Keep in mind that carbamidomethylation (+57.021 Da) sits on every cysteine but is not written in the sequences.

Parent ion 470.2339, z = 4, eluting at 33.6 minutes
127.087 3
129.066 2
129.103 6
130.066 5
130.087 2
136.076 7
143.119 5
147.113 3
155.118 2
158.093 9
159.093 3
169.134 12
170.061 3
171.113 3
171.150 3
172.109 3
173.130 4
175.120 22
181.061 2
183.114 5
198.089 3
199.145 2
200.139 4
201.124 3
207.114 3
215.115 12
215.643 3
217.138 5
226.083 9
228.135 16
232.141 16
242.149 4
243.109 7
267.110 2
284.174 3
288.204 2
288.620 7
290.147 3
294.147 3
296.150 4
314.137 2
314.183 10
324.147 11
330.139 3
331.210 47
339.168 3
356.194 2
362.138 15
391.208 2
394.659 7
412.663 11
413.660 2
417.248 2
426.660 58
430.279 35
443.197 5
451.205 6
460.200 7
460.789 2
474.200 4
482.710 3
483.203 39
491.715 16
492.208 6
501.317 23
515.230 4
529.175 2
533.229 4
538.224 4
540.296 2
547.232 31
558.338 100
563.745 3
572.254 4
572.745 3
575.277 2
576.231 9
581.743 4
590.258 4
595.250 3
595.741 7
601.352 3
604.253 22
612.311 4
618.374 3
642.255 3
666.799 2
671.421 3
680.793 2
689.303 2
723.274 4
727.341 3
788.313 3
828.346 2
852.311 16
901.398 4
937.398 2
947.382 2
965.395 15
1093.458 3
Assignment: HWHDM(+15.99)ELQNLGAVVGR (confident, 99%)
Calculated monoisotopic mass: 1876.9003 Da; Error: +3.3 ppm; Bond coverage: 13 of 15; Source protein: Phakinin (BFSP2, Q13515); Position in protein: 354-369; Taxon: Homo sapiens; Observed mass: 1876.906 Da
Assignments: 129.07 is int. GA, 143.12 is int. LG-CO, 158.09 is y1-NH3, 159.09 is imm W, 171.11 is int. LG, 171.15 is int. VV-CO, 175.12 is y1, 199.15 is int. VV, 200.14 is int. NL-CO, 215.12 is y2-NH3, 215.64 is y4^2, 228.14 is int. NL, 232.14 is y2, 242.15 is int. LQ, 243.11 is int. QN, 288.62 is b4^2, 296.15 is a2, 314.18 is y3-NH3, 324.15 is b2, 331.21 is y3, 356.19 is int. LQN, 362.14 is b5^2, 426.66 is b6^2, 430.28 is y4, 443.20 is b3-H2O, 474.20 is b7-H2O^2, 483.20 is b7^2, 501.32 is y5, 529.18 is int. HDM(+15.99)E, 538.22 is b8-H2O^2, 547.23 is b8^2, 558.34 is y6, 576.23 is b4, 595.25 is b9-H2O^2, 595.74 is b9-NH3^2, 604.25 is b9^2, 671.42 is y7, 680.79 is b11-NH3^2, 689.30 is b11^2, 723.27 is b5, 788.31 is b6-CH4SO, 852.31 is b6, 901.40 is b7-CH4SO, 937.40 is a7, 947.38 is b7-H2O, 965.40 is b7, 1093.46 is b8

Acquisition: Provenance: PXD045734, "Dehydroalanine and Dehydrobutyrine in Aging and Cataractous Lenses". Sample organism: Homo sapiens. Experimental condition: material: lens fiber cells; extract: urea-insoluble fraction. The protein sample was treated with trypsin for digestion. The measurements used Q Exactive as the mass spectrometer and HCD for fragmentation.